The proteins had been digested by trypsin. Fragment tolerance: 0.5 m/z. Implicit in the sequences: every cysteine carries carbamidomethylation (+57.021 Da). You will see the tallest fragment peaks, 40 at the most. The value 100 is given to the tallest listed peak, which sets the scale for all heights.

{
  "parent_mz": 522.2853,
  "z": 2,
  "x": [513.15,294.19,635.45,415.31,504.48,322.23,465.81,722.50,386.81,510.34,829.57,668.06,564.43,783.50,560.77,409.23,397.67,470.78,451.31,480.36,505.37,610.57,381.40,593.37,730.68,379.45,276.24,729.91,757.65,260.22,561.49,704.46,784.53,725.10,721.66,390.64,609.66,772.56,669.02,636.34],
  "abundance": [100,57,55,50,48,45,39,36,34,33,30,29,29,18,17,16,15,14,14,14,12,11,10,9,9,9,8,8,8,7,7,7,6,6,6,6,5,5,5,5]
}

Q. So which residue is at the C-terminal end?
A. Residue: arginine (R).

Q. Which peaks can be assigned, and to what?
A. [(322.23, "y2"), (386.81, "y6²⁺"), (409.23, "b4"), (415.31, "y7²⁺"), (451.31, "y3"), (465.81, "y8²⁺"), (480.36, "b5"), (513.15, "precursor-H2O²⁺"), (564.43, "y4"), (593.37, "b6"), (635.45, "y5"), (636.34, "y5 isotope"), (704.46, "b7-H2O"), (722.50, "b7"), (772.56, "y6"), (829.57, "y7")]

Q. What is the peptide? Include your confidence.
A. LTGHAIEFR
Confidence: 99%
Other possibilities: none found

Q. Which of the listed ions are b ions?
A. b4, b5, b6 and b7.